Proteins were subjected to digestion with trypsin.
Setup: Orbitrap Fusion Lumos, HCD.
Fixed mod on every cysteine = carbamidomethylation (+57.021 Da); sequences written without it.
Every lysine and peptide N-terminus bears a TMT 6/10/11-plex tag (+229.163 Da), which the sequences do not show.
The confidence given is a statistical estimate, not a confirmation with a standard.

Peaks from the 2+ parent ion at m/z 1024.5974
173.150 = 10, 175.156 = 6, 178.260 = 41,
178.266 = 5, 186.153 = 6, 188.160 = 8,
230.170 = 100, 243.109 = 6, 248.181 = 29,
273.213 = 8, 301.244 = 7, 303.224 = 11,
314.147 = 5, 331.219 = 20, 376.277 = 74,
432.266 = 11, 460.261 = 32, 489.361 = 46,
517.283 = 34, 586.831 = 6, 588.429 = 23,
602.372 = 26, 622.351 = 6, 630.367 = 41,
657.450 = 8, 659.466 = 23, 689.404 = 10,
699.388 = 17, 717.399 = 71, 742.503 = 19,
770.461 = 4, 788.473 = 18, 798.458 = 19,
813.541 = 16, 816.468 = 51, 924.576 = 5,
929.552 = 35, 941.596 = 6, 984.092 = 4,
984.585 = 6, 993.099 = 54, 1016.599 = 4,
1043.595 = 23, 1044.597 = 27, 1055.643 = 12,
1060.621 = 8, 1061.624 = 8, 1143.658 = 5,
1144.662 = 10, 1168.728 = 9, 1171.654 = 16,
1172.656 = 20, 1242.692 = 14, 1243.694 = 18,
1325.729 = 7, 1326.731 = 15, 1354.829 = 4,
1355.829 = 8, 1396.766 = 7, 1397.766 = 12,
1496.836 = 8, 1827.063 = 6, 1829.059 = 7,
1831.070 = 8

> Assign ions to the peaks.
m/z 376.28: y1 +K
m/z 489.36: y2 +I
m/z 588.43: y3 +V
m/z 659.47: y4 +A
m/z 331.22: b1 +T
m/z 460.26: b2 +E
m/z 517.28: b3 +G
m/z 630.37: b4 +L
m/z 717.40: b5 +S
m/z 816.47: b6 +V
m/z 929.55: b7 +L
m/z 1043.60: b8 +N
m/z 1171.65: b9 +Q
m/z 1242.69: b10 +A
m/z 742.50: y5-CH4SO
m/z 813.54: y6-CH4SO
m/z 941.60: y7-CH4SO
m/z 1055.64: y8-CH4SO
m/z 1168.73: y9-CH4SO
m/z 1354.83: y11-CH4SO
m/z 699.39: b5-H2O
m/z 798.46: b6-H2O
m/z 1325.73: b11-CH4SO
m/z 1396.77: b12-CH4SO
m/z 303.22: a1
m/z 432.27: a2
m/z 602.37: a4
m/z 689.40: a5
m/z 788.47: a6
m/z 1143.66: a9
m/z 243.11: NQ internal
m/z 314.15: NQA internal
m/z 230.17: intact tag
m/z 1044.60: b8 M+1
m/z 1172.66: b9 M+1
m/z 1243.69: b10 M+1

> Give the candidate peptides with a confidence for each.
TEGLSVLNQAM(+15.99)AVIK (firm, 99%)